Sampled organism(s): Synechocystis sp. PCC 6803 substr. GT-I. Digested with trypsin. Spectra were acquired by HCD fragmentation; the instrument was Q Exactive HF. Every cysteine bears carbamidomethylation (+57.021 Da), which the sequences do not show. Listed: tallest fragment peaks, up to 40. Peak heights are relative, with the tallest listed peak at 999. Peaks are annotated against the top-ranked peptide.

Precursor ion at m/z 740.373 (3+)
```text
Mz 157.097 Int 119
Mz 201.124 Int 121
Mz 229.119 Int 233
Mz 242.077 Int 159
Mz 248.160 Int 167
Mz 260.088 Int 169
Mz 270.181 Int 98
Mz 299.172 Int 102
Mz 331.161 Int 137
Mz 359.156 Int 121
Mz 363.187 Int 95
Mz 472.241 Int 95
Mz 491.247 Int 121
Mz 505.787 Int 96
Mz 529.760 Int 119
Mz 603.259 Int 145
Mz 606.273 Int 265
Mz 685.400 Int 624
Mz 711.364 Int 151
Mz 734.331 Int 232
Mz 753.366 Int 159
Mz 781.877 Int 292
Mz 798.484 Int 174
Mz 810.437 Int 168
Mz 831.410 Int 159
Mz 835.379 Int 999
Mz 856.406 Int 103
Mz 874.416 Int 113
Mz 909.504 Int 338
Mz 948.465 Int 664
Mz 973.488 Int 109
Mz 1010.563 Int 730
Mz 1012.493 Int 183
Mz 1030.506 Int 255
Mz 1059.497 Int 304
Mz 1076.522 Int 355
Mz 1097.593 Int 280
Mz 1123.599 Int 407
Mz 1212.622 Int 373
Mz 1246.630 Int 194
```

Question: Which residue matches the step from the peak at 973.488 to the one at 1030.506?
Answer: The gap is 57.018, which matches glycine (G), residue mass 57.021.

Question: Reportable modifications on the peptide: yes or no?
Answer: Negative.

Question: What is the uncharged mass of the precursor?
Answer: The value is 2218.097 Da, the product of (m/z − 1.00728) and 3.

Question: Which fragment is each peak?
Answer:
157.097  internal GV
201.124  a2
229.119  b2
248.160  y2
270.181  internal VGI
299.172  internal GIQ
359.156  y6-NH3 2+
363.187  y3
491.247  y4
529.760  y9-H2O 2+
603.259  b6
606.273  y5
734.331  y6
835.379  y7
856.406  b9-H2O
874.416  b9
948.465  y8
973.488  b10
1012.493  b11-H2O
1030.506  b11
1059.497  y9-NH3
1076.522  y9
1246.630  y11

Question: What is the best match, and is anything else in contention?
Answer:
* IDTSGELTGVGIQITQDQDTK | high, 99%